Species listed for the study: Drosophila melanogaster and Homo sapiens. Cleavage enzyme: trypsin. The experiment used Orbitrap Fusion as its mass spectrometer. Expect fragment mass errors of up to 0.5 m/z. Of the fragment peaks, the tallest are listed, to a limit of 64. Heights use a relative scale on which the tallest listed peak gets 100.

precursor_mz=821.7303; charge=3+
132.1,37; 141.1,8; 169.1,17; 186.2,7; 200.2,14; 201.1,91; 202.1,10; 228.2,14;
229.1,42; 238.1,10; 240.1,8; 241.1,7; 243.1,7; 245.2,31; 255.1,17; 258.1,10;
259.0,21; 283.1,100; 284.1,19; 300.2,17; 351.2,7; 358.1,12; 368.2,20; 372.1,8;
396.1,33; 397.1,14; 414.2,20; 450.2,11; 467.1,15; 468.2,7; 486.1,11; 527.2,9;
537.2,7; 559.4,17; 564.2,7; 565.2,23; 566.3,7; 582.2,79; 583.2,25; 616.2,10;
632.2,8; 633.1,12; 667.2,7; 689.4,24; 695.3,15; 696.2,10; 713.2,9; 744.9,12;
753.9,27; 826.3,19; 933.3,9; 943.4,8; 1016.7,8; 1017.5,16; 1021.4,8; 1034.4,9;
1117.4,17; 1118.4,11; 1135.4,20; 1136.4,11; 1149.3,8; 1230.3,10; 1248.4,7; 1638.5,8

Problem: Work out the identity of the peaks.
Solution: y1 at 132.1, y2 at 245.2, y8 at 826.3, b2 at 229.1, b3 at 358.1, b4 at 486.1, b5 at 633.1, b7 at 933.3, b7++ at 467.1, b8 at 1034.4, b9 at 1135.4, b10 at 1248.4, b11++ at 689.4, b12++ at 753.9, b9-H2O at 1117.4, b12-H2O++ at 744.9, a2 at 201.1, b17++ or b8-NH3 at 1017.5, b9-H2O 13C at 1118.4, b9 13C at 1136.4

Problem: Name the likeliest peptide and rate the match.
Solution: DIEQFYHTTIEEMPANIADLI (99%)